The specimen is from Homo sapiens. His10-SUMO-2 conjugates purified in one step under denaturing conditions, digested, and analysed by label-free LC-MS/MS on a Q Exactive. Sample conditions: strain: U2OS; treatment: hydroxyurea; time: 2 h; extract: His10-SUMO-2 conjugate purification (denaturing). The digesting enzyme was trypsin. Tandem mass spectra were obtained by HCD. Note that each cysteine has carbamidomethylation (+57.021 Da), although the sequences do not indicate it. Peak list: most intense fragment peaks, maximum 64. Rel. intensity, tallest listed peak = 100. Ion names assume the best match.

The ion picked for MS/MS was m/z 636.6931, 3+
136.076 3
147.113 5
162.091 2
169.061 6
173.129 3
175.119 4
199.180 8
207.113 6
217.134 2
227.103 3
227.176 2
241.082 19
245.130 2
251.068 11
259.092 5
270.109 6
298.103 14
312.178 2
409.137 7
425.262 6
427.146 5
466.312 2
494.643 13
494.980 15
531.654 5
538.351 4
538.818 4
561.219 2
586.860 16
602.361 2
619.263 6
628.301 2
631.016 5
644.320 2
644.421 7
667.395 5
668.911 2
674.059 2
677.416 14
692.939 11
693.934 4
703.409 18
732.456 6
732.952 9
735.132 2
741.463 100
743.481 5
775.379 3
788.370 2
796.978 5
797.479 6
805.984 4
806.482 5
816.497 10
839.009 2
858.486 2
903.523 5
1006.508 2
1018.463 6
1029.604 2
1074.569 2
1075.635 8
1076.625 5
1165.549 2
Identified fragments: 147.113 is y1, 169.061 is b2, 227.103 is internal EP, 241.082 is internal EE-H2O, 259.092 is internal EE, 270.109 is a3, 298.103 is b3, 409.137 is b4-H2O, 427.146 is b4, 466.312 is internal PLVR, 586.860 is y10 2+, 602.361 is y5, 631.016 is precursor-NH3 3+, 692.939 is y12 2+, 703.409 is y6, 732.456 is y13-H2O 2+, 732.952 is y13-NH3 2+, 741.463 is y13 2+, 796.978 is y14-H2O 2+, 797.479 is y14-NH3 2+, 805.984 is y14 2+, 806.482 is y14 2+ iso1, 816.497 is y7, 903.523 is y8, 1074.569 is b10-H2O
Peptide call: [Gln->pyro-Glu]-QGEEPLVRLSLTERLGK (very strong, 99%)
Modified residues: cyclisation to pyroglutamate on the N-terminus | Calculated mass: 1907.0476 Da | Precursor error: +5.2 ppm | Matched intensity: 60% | Cleavages seen: 10 of 16 | Protein's organism: Homo sapiens | Stretches of unproven order: Q1-G2, L6-V7, R8-L9, E13-G16